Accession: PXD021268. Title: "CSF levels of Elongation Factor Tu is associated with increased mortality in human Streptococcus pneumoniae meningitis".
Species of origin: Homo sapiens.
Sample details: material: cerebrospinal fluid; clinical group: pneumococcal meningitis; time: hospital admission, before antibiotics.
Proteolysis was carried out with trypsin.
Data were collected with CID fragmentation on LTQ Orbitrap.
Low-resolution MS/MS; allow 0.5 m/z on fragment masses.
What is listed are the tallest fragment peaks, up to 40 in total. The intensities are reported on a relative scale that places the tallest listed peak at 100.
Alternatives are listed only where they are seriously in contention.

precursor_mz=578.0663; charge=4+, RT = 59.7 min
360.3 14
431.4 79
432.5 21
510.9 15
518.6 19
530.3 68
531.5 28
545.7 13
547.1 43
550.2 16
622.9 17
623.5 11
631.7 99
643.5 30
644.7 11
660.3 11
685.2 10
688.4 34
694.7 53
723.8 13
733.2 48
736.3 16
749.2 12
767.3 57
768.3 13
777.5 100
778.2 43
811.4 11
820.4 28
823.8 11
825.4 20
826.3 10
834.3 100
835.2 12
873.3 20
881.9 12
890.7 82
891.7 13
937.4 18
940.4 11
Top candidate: unknown